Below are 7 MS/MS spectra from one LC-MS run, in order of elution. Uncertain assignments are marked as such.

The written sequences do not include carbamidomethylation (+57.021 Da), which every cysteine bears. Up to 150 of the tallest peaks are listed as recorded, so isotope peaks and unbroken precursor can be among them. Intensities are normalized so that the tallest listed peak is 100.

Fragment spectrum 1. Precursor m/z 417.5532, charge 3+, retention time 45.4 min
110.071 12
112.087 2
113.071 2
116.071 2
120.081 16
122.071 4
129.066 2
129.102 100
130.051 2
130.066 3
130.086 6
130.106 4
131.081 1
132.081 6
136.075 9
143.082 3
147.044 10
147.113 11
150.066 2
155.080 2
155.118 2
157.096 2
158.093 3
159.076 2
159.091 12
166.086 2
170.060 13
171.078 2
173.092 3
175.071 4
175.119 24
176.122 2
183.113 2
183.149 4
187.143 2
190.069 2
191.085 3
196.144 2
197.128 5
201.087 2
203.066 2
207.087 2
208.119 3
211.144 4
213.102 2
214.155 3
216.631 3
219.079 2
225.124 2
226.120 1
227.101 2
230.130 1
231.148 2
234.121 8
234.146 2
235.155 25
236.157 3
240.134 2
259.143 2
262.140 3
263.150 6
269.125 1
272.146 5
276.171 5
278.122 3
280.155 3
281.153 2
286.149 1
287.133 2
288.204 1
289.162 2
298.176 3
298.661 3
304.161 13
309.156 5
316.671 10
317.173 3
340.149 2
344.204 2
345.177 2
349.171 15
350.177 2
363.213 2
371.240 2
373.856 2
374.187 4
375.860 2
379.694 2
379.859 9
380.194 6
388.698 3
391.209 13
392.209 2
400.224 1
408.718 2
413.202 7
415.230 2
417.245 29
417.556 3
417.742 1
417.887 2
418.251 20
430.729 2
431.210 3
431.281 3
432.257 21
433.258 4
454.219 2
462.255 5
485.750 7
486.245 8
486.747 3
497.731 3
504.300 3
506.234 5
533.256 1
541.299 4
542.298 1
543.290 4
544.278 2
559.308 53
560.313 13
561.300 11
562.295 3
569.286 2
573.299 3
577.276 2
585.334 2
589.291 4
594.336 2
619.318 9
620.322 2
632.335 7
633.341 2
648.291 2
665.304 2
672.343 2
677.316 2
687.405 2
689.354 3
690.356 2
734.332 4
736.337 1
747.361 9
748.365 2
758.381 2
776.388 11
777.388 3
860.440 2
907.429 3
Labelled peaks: nothing assigned
Assignment: no reliable match

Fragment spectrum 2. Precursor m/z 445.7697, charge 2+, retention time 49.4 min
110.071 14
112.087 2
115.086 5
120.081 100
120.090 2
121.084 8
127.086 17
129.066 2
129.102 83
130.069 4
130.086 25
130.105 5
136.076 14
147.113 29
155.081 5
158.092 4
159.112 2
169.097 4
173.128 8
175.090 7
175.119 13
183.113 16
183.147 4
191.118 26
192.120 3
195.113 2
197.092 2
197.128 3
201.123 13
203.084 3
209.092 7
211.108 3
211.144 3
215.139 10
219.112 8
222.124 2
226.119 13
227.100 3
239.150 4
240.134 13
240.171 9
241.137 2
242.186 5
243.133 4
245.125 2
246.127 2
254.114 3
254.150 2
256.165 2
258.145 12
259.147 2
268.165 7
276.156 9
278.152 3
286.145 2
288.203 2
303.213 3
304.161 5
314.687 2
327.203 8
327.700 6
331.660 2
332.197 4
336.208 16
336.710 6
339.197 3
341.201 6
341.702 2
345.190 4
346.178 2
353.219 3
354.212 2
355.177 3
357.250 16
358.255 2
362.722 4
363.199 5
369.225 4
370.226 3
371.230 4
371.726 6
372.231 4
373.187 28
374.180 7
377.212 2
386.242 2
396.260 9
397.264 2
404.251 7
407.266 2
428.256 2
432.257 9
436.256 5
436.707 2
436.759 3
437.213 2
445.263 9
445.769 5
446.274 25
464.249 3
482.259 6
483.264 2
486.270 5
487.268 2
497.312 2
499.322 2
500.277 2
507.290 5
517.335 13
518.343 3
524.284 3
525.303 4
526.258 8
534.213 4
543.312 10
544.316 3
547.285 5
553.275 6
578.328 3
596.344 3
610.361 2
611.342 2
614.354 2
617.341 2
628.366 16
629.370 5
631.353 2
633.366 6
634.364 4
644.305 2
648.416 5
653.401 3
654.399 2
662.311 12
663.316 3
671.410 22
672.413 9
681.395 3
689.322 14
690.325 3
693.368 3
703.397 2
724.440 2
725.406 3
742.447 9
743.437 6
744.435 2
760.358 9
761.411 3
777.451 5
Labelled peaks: 129.102 = y1-H2O, 130.086 = y1-NH3, 130.105 = y1-H2O 13C, 136.076 = immonium Y, 147.113 = y1, 215.139 = a2, 242.186 = y2-H2O, 243.133 = b2, 357.250 = y3, 358.255 = y3 13C, 445.769 = precursor++, 631.353 = b5, 648.416 = y5, 777.451 = y6
Assignment: LEYKPIK
Conf.: tentative, 40%

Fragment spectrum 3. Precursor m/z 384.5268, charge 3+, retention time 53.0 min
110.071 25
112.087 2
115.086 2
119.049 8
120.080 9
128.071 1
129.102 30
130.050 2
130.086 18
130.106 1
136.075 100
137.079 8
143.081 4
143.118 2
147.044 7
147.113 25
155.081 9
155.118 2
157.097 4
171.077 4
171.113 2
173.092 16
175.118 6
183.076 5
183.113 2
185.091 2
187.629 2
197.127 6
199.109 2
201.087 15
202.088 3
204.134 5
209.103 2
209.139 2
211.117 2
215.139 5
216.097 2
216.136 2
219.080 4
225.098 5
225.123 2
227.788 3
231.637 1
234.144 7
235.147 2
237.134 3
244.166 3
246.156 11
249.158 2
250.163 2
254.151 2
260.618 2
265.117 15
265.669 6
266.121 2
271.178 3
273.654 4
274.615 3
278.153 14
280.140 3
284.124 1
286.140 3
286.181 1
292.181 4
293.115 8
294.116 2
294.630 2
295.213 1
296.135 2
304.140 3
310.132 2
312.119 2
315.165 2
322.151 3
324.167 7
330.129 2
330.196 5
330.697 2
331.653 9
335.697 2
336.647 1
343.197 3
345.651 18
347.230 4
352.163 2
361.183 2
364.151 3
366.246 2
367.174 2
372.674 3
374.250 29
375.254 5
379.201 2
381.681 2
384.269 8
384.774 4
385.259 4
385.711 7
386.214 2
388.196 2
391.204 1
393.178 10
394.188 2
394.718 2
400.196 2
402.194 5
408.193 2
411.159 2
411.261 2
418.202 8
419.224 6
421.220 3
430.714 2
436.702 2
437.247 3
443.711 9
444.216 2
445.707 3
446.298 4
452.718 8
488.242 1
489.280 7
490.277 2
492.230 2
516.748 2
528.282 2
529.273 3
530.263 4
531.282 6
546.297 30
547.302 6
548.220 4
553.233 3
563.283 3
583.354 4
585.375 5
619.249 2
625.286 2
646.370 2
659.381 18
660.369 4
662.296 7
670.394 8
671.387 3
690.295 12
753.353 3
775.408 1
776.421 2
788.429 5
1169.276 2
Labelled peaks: nothing assigned
Assignment: unknown
Some peaks fit a peptide that may have been co-isolated: AAHSEGHITAGLDMK [z=4] - 143.081 = b2, 147.113 = y1, 278.153 = y2, 280.140 = b3, 367.174 = b4, 393.178 = y3, 553.233 = b6, 563.283 = y5, 690.295 = b7

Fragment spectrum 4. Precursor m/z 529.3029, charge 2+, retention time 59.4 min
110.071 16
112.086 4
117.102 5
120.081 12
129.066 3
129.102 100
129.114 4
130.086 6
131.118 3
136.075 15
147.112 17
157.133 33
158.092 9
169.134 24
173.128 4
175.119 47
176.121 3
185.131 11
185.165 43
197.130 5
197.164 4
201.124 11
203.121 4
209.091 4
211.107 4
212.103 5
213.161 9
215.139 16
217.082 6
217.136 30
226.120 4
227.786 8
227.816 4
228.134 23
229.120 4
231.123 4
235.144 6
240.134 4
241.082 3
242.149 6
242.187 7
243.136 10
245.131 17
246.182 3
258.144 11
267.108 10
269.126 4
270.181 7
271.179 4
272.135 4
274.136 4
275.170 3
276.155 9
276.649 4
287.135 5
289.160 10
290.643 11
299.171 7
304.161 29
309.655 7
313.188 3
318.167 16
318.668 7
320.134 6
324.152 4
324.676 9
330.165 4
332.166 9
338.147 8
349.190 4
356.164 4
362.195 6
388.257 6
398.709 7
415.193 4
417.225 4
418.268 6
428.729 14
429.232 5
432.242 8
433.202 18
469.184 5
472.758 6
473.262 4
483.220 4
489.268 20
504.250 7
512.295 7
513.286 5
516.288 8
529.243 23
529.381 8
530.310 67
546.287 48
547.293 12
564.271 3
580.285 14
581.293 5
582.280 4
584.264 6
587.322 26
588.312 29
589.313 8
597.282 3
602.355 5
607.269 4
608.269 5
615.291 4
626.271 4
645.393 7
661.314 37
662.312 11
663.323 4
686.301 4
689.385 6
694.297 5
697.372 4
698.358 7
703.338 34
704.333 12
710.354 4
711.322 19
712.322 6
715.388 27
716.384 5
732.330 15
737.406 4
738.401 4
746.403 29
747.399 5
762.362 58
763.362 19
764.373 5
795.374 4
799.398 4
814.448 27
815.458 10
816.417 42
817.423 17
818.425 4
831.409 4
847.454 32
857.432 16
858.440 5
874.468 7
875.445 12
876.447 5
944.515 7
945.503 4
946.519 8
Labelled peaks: nothing assigned
Assignment: unassigned
Some peaks fit a peptide that may have been co-isolated: NKHEAMITDLEER [z=3] - 175.119 = y1, 304.161 = y2, 433.202 = y3, 546.287 = y4, 580.285 = b5, 661.314 = y5, 711.322 = b6, 762.362 = y6, 875.445 = y7

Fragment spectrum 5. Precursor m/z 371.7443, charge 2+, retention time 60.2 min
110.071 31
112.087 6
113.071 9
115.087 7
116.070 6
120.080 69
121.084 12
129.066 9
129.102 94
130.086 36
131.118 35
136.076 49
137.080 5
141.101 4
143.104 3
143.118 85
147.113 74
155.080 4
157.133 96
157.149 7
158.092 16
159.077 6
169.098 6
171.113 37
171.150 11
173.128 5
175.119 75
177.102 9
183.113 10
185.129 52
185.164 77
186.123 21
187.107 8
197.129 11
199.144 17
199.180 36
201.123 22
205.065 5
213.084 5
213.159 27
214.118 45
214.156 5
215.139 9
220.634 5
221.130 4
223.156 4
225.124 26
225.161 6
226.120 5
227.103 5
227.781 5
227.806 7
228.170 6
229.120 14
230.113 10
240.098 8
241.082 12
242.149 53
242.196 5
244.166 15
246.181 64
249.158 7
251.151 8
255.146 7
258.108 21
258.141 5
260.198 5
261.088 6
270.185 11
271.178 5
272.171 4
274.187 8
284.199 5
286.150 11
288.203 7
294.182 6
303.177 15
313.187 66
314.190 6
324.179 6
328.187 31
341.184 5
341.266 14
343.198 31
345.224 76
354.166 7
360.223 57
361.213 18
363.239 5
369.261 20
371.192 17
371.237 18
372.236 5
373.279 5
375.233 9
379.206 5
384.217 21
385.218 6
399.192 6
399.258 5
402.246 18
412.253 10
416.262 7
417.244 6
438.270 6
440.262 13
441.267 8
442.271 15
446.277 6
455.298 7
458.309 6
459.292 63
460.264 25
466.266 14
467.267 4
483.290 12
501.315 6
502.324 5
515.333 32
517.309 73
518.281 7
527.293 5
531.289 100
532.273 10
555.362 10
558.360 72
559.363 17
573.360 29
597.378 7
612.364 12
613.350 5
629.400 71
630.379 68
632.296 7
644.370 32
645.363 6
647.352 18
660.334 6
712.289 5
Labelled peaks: 129.102 = y1-H2O, 130.086 = y1-NH3, 147.113 = y1, 157.133 = a2, 185.129 = b2, 228.170 = y2-H2O, 246.181 = y2, 284.199 = b3, 313.187 = int. VVN, 314.190 = int. VVN 13C, 343.198 = y3-NH3, 360.223 = y3, 412.253 = int. VVNV, 442.271 = y4-NH3, 459.292 = y4, 558.360 = y5, 559.363 = y5 13C, 629.400 = y6
Assignment: LAVVNVK
Conf.: good, 95%
Elemental formula: C34H63N9O9
Error: -1.1 ppm

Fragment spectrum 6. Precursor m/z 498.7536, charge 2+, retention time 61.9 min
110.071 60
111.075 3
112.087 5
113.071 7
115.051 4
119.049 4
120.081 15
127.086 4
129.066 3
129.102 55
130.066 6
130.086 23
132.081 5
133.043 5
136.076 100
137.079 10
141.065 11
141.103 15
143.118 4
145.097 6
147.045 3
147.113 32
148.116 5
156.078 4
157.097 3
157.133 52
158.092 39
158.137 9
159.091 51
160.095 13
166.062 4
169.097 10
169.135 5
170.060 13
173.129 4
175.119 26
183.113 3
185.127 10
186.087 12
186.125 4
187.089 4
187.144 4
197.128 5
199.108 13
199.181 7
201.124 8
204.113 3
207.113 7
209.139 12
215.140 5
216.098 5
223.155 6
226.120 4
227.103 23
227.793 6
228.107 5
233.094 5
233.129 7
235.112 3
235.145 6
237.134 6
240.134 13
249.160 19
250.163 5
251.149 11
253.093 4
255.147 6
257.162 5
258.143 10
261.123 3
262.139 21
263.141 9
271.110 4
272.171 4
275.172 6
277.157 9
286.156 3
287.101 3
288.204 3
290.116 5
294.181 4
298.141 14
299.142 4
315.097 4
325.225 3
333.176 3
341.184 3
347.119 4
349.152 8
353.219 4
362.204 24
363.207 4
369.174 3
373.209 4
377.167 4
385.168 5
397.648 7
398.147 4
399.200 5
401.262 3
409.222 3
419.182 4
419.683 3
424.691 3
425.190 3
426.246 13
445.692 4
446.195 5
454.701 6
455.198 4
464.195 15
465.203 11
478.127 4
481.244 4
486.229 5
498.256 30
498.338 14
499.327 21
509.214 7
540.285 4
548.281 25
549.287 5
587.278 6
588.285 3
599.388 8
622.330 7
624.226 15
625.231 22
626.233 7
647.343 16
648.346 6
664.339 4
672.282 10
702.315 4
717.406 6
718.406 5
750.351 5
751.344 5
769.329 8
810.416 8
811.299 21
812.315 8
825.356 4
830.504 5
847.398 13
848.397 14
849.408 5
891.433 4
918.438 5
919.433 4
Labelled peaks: nothing assigned
Assignment: unknown
Some peaks fit a peptide that may have been co-isolated: IYAPEAPYTSHDK [z=3] - 147.113 = y1, 262.139 = y2, 277.157 = b2, 399.200 = y3, 486.229 = y4, 587.278 = y5, 847.398 = y7, 918.438 = y8

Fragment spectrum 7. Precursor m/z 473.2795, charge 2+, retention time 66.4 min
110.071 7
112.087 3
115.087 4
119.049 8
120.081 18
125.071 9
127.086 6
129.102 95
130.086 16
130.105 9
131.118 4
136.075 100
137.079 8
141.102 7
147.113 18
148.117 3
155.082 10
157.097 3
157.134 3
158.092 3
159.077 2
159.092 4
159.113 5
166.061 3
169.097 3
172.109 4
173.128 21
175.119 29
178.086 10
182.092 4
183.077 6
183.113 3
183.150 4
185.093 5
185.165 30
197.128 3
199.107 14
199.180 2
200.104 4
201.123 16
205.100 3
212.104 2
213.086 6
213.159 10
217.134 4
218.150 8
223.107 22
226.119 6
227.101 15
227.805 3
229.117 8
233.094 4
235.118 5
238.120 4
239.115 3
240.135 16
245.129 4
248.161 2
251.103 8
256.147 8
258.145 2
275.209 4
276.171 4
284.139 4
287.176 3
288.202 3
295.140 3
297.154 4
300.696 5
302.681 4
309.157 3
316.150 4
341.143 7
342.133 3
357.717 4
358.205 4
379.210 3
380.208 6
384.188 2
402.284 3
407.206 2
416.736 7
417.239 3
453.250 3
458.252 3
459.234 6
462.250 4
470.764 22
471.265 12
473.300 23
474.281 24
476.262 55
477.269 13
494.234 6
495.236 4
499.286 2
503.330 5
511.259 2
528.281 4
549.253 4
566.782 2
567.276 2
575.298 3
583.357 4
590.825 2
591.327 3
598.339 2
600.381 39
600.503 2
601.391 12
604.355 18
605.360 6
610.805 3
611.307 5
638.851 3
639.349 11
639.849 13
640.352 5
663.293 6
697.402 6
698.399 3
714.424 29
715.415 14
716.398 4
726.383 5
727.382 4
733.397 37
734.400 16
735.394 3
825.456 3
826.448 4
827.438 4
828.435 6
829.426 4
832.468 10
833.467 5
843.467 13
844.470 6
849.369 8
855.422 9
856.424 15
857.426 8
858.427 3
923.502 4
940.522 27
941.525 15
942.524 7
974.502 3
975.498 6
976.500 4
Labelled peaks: nothing assigned
Assignment: no reliable match

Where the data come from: Organism(s): Mus musculus. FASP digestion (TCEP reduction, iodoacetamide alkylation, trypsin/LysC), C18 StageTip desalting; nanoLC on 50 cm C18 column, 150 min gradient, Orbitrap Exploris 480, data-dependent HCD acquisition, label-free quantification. The protein sample was treated with trypsin for digestion. Fragmentation by HCD; spectra measured on Orbitrap Exploris 480.